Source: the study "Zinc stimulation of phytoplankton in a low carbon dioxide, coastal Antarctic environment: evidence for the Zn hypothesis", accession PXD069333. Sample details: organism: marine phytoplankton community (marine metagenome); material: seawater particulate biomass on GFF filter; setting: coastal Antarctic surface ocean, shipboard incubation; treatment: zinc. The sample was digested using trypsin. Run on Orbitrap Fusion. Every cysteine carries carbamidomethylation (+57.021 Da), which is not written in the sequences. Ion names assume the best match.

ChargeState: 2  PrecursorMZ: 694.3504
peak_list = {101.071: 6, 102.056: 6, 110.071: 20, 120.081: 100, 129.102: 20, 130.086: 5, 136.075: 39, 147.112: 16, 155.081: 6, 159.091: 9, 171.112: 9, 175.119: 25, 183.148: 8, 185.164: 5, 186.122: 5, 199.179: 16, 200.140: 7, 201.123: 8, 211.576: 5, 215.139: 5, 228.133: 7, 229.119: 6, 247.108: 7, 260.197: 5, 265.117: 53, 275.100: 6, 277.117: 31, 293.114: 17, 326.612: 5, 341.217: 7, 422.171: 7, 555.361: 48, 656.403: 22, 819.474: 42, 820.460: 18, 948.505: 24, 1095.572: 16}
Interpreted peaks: 102.056 -> a1, 120.081 -> imm F, 136.075 -> imm Y, 155.081 -> internal PG, 171.112 -> internal GI, 175.119 -> y1, 265.117 -> a2, 275.100 -> b2-18, 277.117 -> internal FE, 293.114 -> b2, 422.171 -> b3-18, 555.361 -> y5, 656.403 -> y6, 819.474 -> y7, 948.505 -> y8, 1095.572 -> y9
Putative IDs:
#1 EYFEYTPGILR, 99%
PTMs: none; Molecular formula: C66H94N14O19; Precursor error: +3.1 ppm; Intensity explained: 70%; Bond coverage: 6 of 10; Observed mass: 1386.686 Da